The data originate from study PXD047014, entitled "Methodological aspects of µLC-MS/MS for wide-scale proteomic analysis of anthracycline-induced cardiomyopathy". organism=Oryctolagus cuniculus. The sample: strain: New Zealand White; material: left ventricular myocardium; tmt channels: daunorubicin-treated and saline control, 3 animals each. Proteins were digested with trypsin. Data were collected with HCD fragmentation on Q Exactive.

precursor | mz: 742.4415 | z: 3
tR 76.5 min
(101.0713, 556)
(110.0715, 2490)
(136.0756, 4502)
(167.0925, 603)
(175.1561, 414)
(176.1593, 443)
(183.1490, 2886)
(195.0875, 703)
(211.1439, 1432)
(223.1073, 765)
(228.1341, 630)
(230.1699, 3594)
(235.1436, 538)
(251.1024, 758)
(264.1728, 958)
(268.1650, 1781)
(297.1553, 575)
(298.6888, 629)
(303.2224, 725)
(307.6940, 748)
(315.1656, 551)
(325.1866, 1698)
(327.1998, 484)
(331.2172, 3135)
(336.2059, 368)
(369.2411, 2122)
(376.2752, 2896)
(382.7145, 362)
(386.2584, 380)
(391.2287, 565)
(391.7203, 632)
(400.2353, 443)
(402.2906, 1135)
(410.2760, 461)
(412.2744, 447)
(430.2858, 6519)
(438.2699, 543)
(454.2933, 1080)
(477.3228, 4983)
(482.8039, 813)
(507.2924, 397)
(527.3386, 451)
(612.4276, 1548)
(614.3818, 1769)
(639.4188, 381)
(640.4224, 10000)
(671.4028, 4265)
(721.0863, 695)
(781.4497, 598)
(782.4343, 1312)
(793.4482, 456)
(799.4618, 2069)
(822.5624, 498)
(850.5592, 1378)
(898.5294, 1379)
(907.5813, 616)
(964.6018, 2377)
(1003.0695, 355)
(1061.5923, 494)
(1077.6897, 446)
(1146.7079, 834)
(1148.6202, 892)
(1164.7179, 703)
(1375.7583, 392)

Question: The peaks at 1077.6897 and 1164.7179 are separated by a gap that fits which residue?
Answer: The observed gap, 87.0282, agrees with the residue mass of serine (S), 87.0320.

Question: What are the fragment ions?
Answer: [(376.2752, "y1+"), (477.3228, "y2+"), (614.3818, "y3+"), (307.6940, "y3++"), (671.4028, "y4+"), (336.2059, "y4++"), (799.4618, "y5+"), (400.2353, "y5++"), (898.5294, "y6+"), (1061.5923, "y7+"), (1148.6202, "y8+"), (1375.7583, "y11+"), (793.4482, "y13++"), (331.2172, "b1+"), (430.2858, "b2+"), (527.3386, "b3+"), (640.4224, "b4+"), (850.5592, "b6+"), (907.5813, "b7+"), (964.6018, "b8+"), (1077.6897, "b9+"), (1164.7179, "b10+"), (298.6888, "y3-H2O++"), (327.1998, "y4-H2O++"), (781.4497, "y5-H2O+"), (782.4343, "y5-NH3+"), (391.2287, "y5-H2O++"), (391.7203, "y5-NH3++"), (412.2744, "b2-H2O+"), (1146.7079, "b10-H2O+"), (303.2224, "a1+"), (402.2906, "a2+"), (612.4276, "a4+"), (822.5624, "a6+"), (167.0925, "internal GH-CO"), (183.1490, "internal PL-CO"), (195.0875, "internal GH"), (211.1439, "internal PL"), (223.1073, "internal SY-CO"), (228.1341, "internal VQ"), (251.1024, "internal SY"), (268.1650, "internal PIG"), (315.1656, "internal GGLS"), (325.1866, "internal PIGG"), (438.2699, "internal PIGGL"), (101.0713, "imm(Q)"), (110.0715, "imm(H)"), (136.0756, "imm(Y)"), (230.1699, "whole tag")]

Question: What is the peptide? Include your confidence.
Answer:
* [TMT6plex]-TVPLPIGGLSYVQGHTK[TMT6plex]	99%

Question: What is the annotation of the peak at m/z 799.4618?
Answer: At m/z 799.4618 the ion is y5+, which denotes the last 5 residues (QGHTK), charge 1+.

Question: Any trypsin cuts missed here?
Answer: No missed sites.

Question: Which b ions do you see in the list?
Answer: b1, b2, b3, b4, b6, b7, b8, b9 and b10.